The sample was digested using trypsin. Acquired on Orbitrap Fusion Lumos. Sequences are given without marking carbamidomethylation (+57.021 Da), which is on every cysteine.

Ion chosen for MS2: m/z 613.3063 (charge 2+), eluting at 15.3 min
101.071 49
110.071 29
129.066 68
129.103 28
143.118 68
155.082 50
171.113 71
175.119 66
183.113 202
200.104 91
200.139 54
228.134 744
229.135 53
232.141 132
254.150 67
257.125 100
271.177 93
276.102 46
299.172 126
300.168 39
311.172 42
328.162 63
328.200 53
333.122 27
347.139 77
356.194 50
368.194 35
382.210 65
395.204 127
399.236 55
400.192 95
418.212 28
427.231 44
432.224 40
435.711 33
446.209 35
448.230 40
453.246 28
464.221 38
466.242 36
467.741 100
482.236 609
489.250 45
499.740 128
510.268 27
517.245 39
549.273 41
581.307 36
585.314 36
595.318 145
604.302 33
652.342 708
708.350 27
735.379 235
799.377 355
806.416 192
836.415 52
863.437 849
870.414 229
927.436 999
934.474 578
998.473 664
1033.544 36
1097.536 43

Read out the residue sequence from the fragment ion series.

Precursor at m/z 613.3063 and 2+, hence neutral mass 1224.598 Da.

y ions, from the C-terminus, starting at water plus a proton (19.018):
y1 175.119: +156.101 = R
y2 232.141: +57.022 = G
y3 395.204: +163.063 = Y
y4 482.236: +87.032 = S
y5 595.318: +113.082 = L/I
y6 652.342: +57.024 = G
y7 799.377: +147.035 = M(+15.99)
y8 870.414: +71.037 = A
y9 927.436: +57.022 = G
y10 998.473: +71.037 = A
y11 1097.536: +99.063 = V
Step from the final y ion to the whole peptide (MH+): 128.07 = a gap that fits Q, or A + G (order open)

Starting from a proton (1.007), the b series reads from the N-terminus:
b(n) 129.066: +128.059 = a gap that fits Q, or A + G (order open)
b(n) 228.134: +99.068 = V
b(n) 299.172: +71.038 = A
b(n) 356.194: +57.022 = G
b(n) 427.231: +71.037 = A

Partial sequence: [128.059]VAGAM(ox)GLSYGR. Read L as L or I.

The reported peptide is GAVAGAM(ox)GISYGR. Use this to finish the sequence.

GA accounts for the 128.059 gap (calc. 128.059).
Peptide mass: 1224.592 Da (calculated).

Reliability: firm
Ion assignments: a2 = 101.071, b2 = 129.066, AV-CO internal = 143.118, AV internal = 171.113, y1 = 175.119, AGA internal = 200.104, a3 = 200.139, b3 = 228.134, y2 = 232.141, a4 = 271.177, GAM(ox) internal = 276.102, b4 = 299.172, a5 = 328.200, GAM(ox)G internal = 333.122, AGAM(ox) internal = 347.139, b5 = 356.194, y7-CH4SO++ = 368.194, y3 = 395.204, a6 = 399.236, y7++ = 400.192, b6 = 427.231, y9-CH4SO++ = 432.224, y8++ = 435.711, y9++ = 464.221, y10-CH4SO++ = 467.741, y4 = 482.236, y10++ = 499.740, b7-CH4SO = 510.268, y11++ = 549.273, parent-CH4SO++ = 581.307, y5 = 595.318, parent-H2O++ = 604.302, y6 = 652.342, y7-CH4SO = 735.379, y7 = 799.377, y8-CH4SO = 806.416, y9-CH4SO = 863.437, y8 = 870.414, y9 = 927.436, y10-CH4SO = 934.474, y10 = 998.473, y11-CH4SO = 1033.544, y11 = 1097.536